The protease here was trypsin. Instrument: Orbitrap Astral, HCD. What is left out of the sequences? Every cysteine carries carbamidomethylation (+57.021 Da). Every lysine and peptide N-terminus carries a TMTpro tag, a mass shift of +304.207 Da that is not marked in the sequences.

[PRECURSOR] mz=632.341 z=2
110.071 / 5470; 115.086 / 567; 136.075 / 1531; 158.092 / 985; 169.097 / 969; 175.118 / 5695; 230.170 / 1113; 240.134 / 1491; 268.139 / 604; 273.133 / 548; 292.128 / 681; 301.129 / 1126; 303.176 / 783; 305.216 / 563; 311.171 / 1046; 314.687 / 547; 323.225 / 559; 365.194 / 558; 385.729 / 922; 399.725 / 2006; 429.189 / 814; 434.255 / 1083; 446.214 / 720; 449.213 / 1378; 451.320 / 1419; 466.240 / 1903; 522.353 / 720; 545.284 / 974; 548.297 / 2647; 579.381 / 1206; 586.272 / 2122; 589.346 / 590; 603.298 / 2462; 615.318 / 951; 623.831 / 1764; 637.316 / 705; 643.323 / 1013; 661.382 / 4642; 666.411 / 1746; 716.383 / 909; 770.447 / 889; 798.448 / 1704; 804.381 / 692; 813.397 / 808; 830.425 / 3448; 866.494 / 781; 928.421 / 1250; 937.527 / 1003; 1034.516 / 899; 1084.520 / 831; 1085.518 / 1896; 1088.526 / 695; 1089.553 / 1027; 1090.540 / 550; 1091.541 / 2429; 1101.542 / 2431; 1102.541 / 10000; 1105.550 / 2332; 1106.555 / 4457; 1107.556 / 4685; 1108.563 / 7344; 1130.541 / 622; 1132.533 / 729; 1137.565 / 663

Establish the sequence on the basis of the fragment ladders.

Precursor neutral mass is 1262.667 Da (m/z 632.341, charge state 2+).

y series read C-terminus first; origin at water plus a proton (19.018):
y1 175.118: +156.100 = R
y2 303.176: +128.058 = Q
y3 466.240: +163.064 = Y
y4 603.298: +137.058 = H
y5 716.383: +113.085 = L/I
y6 830.425: +114.042 = N
Delta mass, final y ion to intact peptide (MH+): 433.25 = E with the terminal +304.21

b ladder, read from the N-terminal end, beginning with a proton (1.007):
b1 434.255: +433.248 = E with the terminal +304.21
b2 548.297: +114.042 = N
b3 661.382: +113.085 = L/I
b4 798.448: +137.066 = H
b6 1089.553: +291.105 = possibly Q + Y (order not shown)
From: last b ion; to: whole peptide (MH+ - H2O); difference: 156.11 = R

The matched sequence, ENIHYQR, has a theoretical mass of 1262.669 Da. The masses do not tell L from I, so that choice is not read from the ladders.

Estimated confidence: confident, 99%
Identified fragments: 110.071 is imm. H, 136.075 is imm. Y, 158.092 is y1-NH3, 175.118 is y1, 303.176 is y2, 305.216 is tag ion, 365.194 is internal NIH, 399.725 is b4++, 429.189 is internal HYQ, 434.255 is b1, 449.213 is y3-NH3, 466.240 is y3, 545.284 is b6++, 548.297 is b2, 586.272 is y4-NH3, 603.298 is y4, 623.831 is prec-NH3++, 661.382 is b3, 716.383 is y5, 770.447 is a4, 798.448 is b4, 813.397 is y6-NH3, 830.425 is y6, 1089.553 is b6